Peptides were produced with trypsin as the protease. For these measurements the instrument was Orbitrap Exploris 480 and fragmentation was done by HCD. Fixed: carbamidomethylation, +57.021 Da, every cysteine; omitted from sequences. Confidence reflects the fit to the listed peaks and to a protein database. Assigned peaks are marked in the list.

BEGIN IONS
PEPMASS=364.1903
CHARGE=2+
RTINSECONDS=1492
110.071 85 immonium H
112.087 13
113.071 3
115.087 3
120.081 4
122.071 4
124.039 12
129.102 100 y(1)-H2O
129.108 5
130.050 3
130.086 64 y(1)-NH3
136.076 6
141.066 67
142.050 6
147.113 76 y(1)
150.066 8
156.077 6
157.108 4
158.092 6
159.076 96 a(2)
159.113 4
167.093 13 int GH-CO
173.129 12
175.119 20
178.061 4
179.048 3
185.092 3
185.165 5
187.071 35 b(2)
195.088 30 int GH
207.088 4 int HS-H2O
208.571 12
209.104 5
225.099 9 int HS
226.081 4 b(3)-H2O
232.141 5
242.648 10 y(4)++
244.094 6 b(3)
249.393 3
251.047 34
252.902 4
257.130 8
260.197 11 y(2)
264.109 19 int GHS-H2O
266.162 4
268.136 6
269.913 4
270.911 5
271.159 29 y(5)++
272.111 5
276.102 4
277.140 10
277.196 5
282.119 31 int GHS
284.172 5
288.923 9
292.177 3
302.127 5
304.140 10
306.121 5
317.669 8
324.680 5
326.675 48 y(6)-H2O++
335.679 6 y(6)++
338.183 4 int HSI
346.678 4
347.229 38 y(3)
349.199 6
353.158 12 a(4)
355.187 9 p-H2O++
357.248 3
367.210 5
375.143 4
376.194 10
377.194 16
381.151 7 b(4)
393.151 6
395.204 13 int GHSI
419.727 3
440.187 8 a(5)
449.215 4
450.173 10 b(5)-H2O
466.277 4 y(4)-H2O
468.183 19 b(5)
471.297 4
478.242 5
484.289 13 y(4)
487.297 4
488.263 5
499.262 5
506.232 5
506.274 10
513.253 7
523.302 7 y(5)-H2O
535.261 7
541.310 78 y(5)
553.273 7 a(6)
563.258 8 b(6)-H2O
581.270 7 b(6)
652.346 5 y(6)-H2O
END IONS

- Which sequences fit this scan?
  #1 GEGHSIK (confidence 99%)